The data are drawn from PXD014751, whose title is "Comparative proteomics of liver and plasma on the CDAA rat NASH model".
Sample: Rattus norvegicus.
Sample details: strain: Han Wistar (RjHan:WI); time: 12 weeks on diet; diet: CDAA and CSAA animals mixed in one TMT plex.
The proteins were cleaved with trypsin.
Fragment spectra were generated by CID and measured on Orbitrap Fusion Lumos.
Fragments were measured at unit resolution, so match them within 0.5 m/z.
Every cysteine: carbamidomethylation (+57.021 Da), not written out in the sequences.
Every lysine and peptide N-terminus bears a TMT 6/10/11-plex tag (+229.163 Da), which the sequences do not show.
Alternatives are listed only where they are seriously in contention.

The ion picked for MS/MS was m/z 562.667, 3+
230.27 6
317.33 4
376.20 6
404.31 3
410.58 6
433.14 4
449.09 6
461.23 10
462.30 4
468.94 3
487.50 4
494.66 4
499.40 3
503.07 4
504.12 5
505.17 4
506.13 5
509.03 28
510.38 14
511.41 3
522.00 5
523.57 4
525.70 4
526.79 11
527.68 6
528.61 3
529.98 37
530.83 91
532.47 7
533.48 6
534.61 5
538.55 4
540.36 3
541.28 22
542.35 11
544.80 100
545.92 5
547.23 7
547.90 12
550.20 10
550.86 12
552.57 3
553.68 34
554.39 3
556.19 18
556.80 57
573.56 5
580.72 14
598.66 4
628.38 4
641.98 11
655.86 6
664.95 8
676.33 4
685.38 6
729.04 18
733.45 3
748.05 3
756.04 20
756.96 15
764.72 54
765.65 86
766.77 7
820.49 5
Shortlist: {"SSHSHTSKK": 0.99}
Elemental formula: C64[13C]12H127N18[15N]3O21
Monoisotopic mass: 1684.9829 Da
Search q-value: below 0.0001
Precursor neutral mass: 1684.979 Da
Peak annotations: 556.80 (precursor-18^3) | 529.98 (y5^2) | 541.28 (b3) | 641.98 (y7^2) | 542.35 (b3+i) | 461.23 (y4^2) | 820.49 (y3) | 628.38 (b4) | 317.33 (b1) | 733.45 (y2) | 404.31 (b2)